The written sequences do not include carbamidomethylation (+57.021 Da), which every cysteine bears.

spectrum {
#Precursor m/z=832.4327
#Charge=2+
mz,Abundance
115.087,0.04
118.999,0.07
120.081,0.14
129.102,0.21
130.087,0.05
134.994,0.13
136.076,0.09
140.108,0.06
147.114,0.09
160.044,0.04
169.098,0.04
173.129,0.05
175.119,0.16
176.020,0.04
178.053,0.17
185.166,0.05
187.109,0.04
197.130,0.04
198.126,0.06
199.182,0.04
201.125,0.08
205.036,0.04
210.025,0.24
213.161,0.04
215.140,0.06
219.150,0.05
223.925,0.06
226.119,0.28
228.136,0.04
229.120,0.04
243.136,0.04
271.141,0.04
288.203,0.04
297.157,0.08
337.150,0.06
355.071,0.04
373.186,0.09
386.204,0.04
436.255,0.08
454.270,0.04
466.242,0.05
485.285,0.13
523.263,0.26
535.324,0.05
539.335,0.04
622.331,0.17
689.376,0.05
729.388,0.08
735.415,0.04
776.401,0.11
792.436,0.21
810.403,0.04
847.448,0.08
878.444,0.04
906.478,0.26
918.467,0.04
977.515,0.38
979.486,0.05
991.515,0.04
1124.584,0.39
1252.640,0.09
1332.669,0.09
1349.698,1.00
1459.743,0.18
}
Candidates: {"VSQPQFANGLVGGFSR": "confident, 99%"}
Mass error: +1.8 ppm
Intensity explained: 58%
Bonds covered: 12 of 15
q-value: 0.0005
Organism: Saccharomyces cerevisiae
Precursor neutral mass: 1662.851 Da
Annotation:
- y1+, 175.119
- y4+, 466.242
- y5+, 523.263
- y6+, 622.331
- y7+, 735.415
- y8+, 792.436
- y9+, 906.478
- y10+, 977.515
- y11+, 1124.584
- y12+, 1252.640
- y13+, 1349.698
- b2+, 187.109
- y13-NH3+, 1332.669
- y14-H2O+, 1459.743
- b2-H2O+, 169.098
- b3-H2O+, 297.157
- internal LV-CO, 185.166
- internal LV, 213.161
- internal QP, 226.119
- internal PQF, 373.186
- imm. F, 120.081

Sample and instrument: Organisms in this study: Chlamydomonas reinhardtii and Saccharomyces cerevisiae. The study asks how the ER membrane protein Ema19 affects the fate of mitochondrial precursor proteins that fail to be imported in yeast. Yeast grown in full glucose medium, glass-bead lysis, GFP-Trap pull-down, on-bead trypsin digest, C18 stage tips; 30 cm C18 column, 90 min gradient, Q Exactive HF, data-dependent top15 HCD. Experimental condition: material: cell lysate; medium: full medium with 2% glucose; extract: GFP-Trap co-immunoprecipitation, on-bead tryptic digest. Cleavage enzyme: trypsin. Spectra from Q Exactive HF. Note that fragments of known charge are reported as if singly charged.